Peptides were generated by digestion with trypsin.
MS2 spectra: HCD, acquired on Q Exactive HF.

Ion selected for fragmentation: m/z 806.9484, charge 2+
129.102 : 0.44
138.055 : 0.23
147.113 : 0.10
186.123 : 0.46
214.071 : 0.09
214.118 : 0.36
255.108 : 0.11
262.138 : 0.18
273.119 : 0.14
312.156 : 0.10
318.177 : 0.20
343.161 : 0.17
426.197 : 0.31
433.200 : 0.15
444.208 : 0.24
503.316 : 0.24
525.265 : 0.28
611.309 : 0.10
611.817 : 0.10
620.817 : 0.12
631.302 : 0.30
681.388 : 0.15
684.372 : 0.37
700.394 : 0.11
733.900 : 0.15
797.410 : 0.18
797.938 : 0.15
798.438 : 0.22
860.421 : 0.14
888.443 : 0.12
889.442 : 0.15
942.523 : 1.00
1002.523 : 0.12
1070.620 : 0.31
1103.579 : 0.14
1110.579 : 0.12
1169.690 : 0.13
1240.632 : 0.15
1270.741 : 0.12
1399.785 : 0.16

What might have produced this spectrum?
{"NVETVKPGGLDLKDK": 0.99}

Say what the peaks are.
y9 942.523
a2 186.123
y1-H2O 129.102
b2 214.118
b4-H2O 426.197
y10 1070.620
b5-H2O 525.265
y4 503.316
b4 444.208
precursor-NH3²⁺ 798.438
y2 262.138
b3 343.161
y13 1399.785
precursor-H2O²⁺ 797.938
b14²⁺ 733.900
y11 1169.690
y12 1270.741
b11 1110.579
y13²⁺ 700.394
y1 147.113

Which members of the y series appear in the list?
y1, y2, y4, y9, y10, y11, y12 and y13.

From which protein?
Small ribosomal subunit protein uS5 (rpsE, A0A1H4NCK1, Maribacter dokdonensis), residues 7 to 21.